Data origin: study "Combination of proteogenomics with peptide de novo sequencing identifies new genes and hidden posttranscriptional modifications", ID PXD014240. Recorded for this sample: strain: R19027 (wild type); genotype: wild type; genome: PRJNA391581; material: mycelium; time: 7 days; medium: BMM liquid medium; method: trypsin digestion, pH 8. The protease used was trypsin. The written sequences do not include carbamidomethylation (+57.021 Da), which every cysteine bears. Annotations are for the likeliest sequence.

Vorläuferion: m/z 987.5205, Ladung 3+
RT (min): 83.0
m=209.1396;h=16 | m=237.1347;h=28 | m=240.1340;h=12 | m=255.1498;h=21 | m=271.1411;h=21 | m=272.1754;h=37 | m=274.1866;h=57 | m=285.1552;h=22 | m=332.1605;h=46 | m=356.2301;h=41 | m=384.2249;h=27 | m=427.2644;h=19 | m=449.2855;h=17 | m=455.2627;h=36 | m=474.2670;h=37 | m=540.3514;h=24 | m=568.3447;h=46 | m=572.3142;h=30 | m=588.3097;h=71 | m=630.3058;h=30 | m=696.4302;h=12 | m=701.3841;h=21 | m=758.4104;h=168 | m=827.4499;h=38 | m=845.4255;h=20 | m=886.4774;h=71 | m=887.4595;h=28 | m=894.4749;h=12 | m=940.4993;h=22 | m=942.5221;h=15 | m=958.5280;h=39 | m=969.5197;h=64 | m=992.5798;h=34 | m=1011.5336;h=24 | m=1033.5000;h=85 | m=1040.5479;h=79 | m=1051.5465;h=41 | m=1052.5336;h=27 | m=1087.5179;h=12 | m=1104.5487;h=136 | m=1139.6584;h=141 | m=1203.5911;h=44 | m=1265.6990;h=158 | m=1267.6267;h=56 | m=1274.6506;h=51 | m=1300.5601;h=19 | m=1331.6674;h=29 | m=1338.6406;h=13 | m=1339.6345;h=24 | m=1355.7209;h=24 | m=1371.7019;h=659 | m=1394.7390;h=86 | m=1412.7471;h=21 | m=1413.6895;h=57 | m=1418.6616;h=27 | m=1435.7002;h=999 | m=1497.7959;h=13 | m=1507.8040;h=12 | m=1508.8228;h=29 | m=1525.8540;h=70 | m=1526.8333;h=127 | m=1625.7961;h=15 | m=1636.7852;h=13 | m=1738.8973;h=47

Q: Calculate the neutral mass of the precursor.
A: In daltons, 2959.540, from (m/z − 1.00728) × 3.

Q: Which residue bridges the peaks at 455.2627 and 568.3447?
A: Gap 113.0820: leucine or isoleucine (L/I), residue mass 113.0841.

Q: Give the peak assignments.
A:
274.1866	y2
474.2670	y4
588.3097	y5
701.3841	y6
758.4104	y7
886.4774	y8
1033.5000	y9
1104.5487	y10
1267.6267	y11
1338.6406	y12
1435.7002	y13
285.1552	b4
384.2249	b5
455.2627	b6
568.3447	b7
696.4302	b8
992.5798	b12
1139.6584	b13
1412.7471	b15
1525.8540	b16
1040.5479	y10-CH4SO
1087.5179	y10-NH3
1274.6506	y12-CH4SO
1371.7019	y13-CH4SO
1418.6616	y13-NH3
1394.7390	b15-H2O
1508.8228	b16-NH3
356.2301	a5
427.2644	a6
540.3514	a7
240.1340	PAA internal
332.1605	PAY internal
630.3058	PAAGFW internal

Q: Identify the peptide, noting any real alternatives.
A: {"GIGGVALKPAAGFWSIPAYAM(ox)QGLNAEVR": "high, 99%"}